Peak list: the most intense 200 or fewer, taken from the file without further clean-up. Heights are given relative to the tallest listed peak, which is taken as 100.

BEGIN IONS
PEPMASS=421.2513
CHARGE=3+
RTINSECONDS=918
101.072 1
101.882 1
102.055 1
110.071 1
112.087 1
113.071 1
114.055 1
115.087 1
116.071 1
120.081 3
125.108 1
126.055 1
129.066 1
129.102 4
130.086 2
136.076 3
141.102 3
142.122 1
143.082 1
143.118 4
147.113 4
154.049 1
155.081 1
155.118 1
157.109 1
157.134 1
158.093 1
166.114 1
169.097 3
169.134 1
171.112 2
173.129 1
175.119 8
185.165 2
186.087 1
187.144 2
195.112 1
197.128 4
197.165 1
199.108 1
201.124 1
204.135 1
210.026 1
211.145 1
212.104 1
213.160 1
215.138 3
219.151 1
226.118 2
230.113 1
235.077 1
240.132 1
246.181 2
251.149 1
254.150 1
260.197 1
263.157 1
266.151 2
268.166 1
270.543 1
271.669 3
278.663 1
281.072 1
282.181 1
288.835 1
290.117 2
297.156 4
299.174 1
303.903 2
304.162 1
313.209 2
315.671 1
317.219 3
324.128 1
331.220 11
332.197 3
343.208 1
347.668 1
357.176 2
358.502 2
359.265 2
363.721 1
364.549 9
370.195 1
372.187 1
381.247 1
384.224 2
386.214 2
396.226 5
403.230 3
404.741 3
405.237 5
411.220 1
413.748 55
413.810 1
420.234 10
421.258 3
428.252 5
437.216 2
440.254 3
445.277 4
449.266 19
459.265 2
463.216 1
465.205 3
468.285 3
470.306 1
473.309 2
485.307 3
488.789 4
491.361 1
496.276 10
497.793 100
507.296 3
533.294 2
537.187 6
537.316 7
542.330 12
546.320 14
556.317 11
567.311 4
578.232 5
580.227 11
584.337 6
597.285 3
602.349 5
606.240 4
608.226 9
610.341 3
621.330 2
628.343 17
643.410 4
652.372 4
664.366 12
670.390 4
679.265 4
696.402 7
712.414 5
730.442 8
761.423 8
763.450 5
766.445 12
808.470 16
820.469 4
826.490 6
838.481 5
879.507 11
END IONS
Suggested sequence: VAPPAPGLIDRR
How sure: 99%
PTMs: none | Precursor error: +1.4 ppm | Protein match: malate synthase (PPAR00522_LOCUS13351, A0A7S0V1W2) | Protein positions: 76-87
Annotated peaks: 112.09 imm(R-NH3), 141.10 int(AP-CO), 143.12 a2, 155.08 int(PG), 157.11 y1-H2O, 158.09 y1-NH3, 166.11 y2^2, 169.10 int(AP), 171.11 b2, 175.12 y1, 195.11 int(PP), 226.12 int(APG), 266.15 int(APP), 268.17 b3, 313.21 y2-H2O, 331.22 y2, 332.20 y9^3, 364.55 y10^3, 381.25 int(PGLI), 404.74 y7-H2O^2, 405.24 y7-NH3^2, 413.75 y7^2, 449.27 y8^2, 488.79 y9-H2O^2, 496.28 int(PGLID), 497.79 y9^2, 537.32 y10-H2O^2, 546.32 y10^2, 712.41 y6-NH3, 826.49 y7, 879.51 y8-H2O

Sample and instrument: The origin of the sample is Polytomella sp. SAG 198.80. Total cell proteins stacked in 12% SDS-PAGE, in-gel trypsin digestion; nanoLC-MS/MS on Ultimate 3000 RSLCnano with C18 column (80 min gradient) and Q Exactive HF; label-free MS1 quantification. The sample: strain: SAG 198.80; material: cells; medium: HBP medium with butyrate (1 gC/L); time: exponential growth phase. The proteins had been digested by trypsin. Spectra from Q Exactive HF.